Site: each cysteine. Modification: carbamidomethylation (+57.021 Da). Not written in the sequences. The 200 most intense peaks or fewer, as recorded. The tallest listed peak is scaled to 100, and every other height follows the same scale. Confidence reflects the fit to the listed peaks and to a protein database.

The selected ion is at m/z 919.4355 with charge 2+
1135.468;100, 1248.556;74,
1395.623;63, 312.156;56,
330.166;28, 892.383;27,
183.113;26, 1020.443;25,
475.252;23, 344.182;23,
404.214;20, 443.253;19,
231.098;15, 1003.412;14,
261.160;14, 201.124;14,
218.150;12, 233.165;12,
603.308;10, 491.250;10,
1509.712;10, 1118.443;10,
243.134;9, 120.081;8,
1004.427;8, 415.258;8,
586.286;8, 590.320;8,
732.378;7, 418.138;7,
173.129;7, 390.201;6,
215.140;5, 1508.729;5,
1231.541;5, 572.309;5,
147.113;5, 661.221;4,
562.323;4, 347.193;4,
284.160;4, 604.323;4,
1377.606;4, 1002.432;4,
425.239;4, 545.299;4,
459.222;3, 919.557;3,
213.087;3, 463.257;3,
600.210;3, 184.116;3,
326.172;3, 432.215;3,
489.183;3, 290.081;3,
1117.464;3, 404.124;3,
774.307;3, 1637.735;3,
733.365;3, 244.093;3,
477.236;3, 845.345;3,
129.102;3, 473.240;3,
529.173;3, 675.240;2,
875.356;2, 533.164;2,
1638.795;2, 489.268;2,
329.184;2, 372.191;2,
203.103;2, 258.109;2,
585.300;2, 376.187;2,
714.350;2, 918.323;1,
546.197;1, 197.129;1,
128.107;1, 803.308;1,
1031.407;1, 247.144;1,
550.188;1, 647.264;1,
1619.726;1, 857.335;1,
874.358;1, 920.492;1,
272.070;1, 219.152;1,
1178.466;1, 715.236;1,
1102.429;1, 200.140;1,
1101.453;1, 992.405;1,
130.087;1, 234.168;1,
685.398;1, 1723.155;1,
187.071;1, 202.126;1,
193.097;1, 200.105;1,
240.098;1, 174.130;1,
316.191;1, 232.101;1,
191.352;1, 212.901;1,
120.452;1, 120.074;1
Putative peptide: VTELFIDQCEQAGEAK
Assignment confidence: secure
Alternative assignments: none in contention
PTMs: only the fixed ones
Chemical formula: C78H124N20O29S
Mass error: +0.0 ppm
Share of listed intensity explained: 86%
Organism: Trichoplusia ni
Neutral mass: 1836.856 Da
Order not fixed by the main ion series: V1-T2, C9-E10
Identified fragments: 120.08 is imm. F, 129.10 is y1-H2O, 130.09 is y1-NH3, 147.11 is y1, 173.13 is a2, 174.13 is a2 isotope, 183.11 is b2-H2O, 184.12 is b2-H2O isotope, 187.07 is GE internal, 200.11 is QA internal, 200.14 is y2-H2O, 201.12 is b2, 202.13 is b2 isotope, 203.10 is TE-CO internal, 213.09 is TE-H2O internal, 215.14 is EL-CO internal, 218.15 is y2, 219.15 is y2 isotope, 231.10 is TE internal, 232.10 is TE internal isotope, 233.17 is LF-CO internal, 234.17 is LF-CO internal isotope, 240.10 is EQ-H2O internal, 243.13 is EL internal, 244.09 is DQ internal, 258.11 is EQ internal, 261.16 is LF internal, 272.07 is CE-H2O internal, 290.08 is CE internal, 312.16 is b3-H2O, 326.17 is TEL-H2O internal, 329.18 is y3-H2O, 330.17 is b3, 344.18 is TEL internal, 347.19 is y3, 372.19 is ELF-H2O internal, 376.19 is FID internal, 390.20 is ELF internal, 404.12 is DQC internal, 404.21 is y4, 415.26 is a4, 418.14 is QCE internal, 425.24 is b4-H2O, 443.25 is b4, 475.25 is y5, 489.27 is LFID internal, 491.25 is TELF internal, 533.16 is DQCE internal, 546.20 is QCEQ internal, 562.32 is a5, 572.31 is b5-H2O, 585.30 is y6-H2O, 586.29 is y6-NH3, 590.32 is b5, 603.31 is y6, 685.40 is b6-H2O, 875.36 is y8-NH3, 892.38 is y8, 1002.43 is y9-H2O, 1003.41 is y9-NH3, 1020.44 is y9, 1117.46 is y10-H2O, 1118.44 is y10-NH3, 1135.47 is y10, 1248.56 is y11, 1377.61 is y12-H2O, 1395.62 is y12, 1619.73 is y14-H2O

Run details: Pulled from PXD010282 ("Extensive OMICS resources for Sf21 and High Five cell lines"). Organisms in this study: Spodoptera frugiperda and Trichoplusia ni. Sample conditions: strain: High Five; material: cells; extract: tryptic peptides, high pH reversed-phase prefractionated; method: MaxQuant Andromeda peak list, HCD FTMS. The protein sample was treated with trypsin for digestion. Note that fragments of known charge are reported as if singly charged.